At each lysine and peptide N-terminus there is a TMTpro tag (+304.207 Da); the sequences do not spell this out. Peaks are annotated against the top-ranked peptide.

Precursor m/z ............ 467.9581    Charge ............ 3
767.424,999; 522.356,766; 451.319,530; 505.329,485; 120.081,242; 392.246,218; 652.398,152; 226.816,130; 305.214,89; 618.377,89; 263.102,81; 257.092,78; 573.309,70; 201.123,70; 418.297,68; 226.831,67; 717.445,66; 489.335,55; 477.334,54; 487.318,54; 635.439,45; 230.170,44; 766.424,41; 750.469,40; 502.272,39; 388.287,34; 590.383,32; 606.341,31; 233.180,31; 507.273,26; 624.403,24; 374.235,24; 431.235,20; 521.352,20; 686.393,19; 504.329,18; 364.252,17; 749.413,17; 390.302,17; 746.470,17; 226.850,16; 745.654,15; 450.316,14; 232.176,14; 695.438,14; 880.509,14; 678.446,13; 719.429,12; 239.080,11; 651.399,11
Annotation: 451.32 y1 +K; 522.36 y2 +A; 635.44 y3 +I; 750.47 y4 +D; 392.25 b1 +S; 505.33 b2 +L; 652.40 b3 +F; 767.42 b4 +D; 880.51 b5 +I; 487.32 b2-H2O; 749.41 b4-H2O; 364.25 a1; 477.33 a2; 624.40 a3; 263.10 int(FD); 120.08 imm. F; 305.21 tag ion
Peptide: SLFDIAK
Conf.: 0.50
Runners-up: SIFDLAK 0.50
Mass alone cannot separate the I and L versions.
Probable second peptide in the scan: LAEVLAAANAR, charge 3, m/z 468.28; its peaks: 431.24 y4; 489.34 b2; 502.27 y5; 573.31 y6; 618.38 b3; 686.39 y7; 717.45 b4

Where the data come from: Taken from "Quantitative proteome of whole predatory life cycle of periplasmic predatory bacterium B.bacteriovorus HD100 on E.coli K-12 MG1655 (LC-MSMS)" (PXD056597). organism=Bdellovibrio bacteriovorus HD100. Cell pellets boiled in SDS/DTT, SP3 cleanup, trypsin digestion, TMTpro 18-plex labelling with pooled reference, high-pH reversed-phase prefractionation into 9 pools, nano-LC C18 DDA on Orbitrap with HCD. Conditions of this sample: strain: HD100 and K-12 MG1655; material: cell pellet; genotype: wild type; medium: Ca/HEPES buffer. The protease used was trypsin. The data come from Orbitrap Fusion Lumos.